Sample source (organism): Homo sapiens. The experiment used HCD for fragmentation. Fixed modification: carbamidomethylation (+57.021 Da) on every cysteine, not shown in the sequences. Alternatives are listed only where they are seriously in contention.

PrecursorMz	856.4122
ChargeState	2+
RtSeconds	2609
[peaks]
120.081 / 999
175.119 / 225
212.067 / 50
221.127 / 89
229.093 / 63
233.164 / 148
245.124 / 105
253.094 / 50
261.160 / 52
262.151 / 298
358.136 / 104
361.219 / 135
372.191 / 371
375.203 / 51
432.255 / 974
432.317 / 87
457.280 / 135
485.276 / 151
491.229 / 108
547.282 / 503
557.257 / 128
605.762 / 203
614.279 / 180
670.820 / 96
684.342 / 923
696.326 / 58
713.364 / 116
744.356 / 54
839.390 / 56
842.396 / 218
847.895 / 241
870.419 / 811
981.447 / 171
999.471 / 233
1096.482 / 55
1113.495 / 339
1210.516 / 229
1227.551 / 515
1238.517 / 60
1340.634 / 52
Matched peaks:
imm F: 120.081
y1: 175.119
int(NN): 229.093
int(IF-CO): 233.164
y2-NH3: 245.124
int(HD): 253.094
int(IF): 261.160
y2: 262.151
int(NNE): 358.136
y3: 361.219
b3: 372.191
int(FIN): 375.203
y4: 432.255
a4: 457.280
b4: 485.276
y8-H2O++: 491.229
y5: 547.282
y9++: 557.257
y10-NH3++: 605.762
y10++: 614.279
y11++: 670.820
y6: 684.342
b6: 713.364
y12++: 744.356
b7: 842.396
prec-NH3++: 847.895
y7: 870.419
y8-H2O: 981.447
y8: 999.471
y9-NH3: 1096.482
y10-NH3: 1210.516
y10: 1227.551
y11: 1340.634
ID: [Gln->pyro-Glu]-QIFINNEWHDAVSR, probability 99%
Mods: cyclisation to pyroglutamate on the N-terminus | Protein: Aldehyde dehydrogenase, mitochondrial (ALDH2, P05091) | Residues: 38-51 | Protein's organism: Homo sapiens | Measured neutral mass: 1710.810 Da | Order taken from the database: Q1-I2